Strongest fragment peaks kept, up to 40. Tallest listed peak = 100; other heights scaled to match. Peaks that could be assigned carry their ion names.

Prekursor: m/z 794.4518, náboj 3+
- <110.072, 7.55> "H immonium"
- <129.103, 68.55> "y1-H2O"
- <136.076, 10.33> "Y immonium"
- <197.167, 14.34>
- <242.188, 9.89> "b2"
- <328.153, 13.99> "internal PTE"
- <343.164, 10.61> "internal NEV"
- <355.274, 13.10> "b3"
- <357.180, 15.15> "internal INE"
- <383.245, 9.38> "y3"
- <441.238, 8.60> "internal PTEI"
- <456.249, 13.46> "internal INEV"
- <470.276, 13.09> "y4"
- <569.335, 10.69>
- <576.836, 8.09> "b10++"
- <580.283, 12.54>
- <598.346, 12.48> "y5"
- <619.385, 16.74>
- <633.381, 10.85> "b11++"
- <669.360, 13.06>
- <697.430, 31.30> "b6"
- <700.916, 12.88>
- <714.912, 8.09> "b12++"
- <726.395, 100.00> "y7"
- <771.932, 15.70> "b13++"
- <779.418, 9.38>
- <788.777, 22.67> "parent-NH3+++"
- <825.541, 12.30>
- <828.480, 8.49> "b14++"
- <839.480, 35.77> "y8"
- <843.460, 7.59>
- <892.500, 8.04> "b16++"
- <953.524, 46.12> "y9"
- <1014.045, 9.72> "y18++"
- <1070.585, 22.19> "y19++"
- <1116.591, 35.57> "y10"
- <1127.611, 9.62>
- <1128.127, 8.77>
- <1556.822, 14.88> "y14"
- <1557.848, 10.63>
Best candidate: KIINEVKPTEIYNLGAQSHVK
How sure: secure
Other candidates: none found
Molecular formula: C107H177N29O32 | Backbone bonds with an ion: 12 of 20 | Protein: GDP-mannose 4,6 dehydratase (GMDS, O60547) | Position in protein: 95-115 | Order not fixed by the main ion series: K1-I2, N4-V6, P8-E10, G15-A16, H19-K21

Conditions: Organism of origin: Homo sapiens. Fragmented using HCD.